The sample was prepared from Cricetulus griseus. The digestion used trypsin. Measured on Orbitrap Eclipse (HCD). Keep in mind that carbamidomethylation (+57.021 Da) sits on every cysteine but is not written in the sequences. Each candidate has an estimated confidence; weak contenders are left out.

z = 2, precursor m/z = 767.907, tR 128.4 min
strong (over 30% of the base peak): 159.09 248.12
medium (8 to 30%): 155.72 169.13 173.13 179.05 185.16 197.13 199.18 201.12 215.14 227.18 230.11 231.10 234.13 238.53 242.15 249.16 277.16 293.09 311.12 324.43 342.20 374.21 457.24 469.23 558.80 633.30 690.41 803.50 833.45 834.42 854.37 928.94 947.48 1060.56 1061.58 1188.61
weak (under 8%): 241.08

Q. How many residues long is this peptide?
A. The peptide has 14 residues.

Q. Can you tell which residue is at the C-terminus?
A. Glutamine [Q].

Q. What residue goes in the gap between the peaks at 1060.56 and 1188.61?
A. The residue mass of glutamine (Q) is 128.06, which matches the gap of 128.05.

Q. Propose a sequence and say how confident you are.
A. LLDFGSLSNLQVTQ
Est. probability: 99%
Competing matches: none in contention

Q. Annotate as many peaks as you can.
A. 199.18 = a2, 227.18 = b2, 230.11 = y2-H2O, 231.10 = y2-NH3, 248.12 = y2, 342.20 = b3, 457.24 = y4-H2O, 833.45 = b8, 947.48 = b9, 1060.56 = b10, 1188.61 = b11

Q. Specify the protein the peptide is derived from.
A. Small ribosomal subunit protein eS17 (RPS17, P63274), residues 108 to 121; number of other genes with the same peptide: 1.

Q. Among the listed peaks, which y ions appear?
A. y2.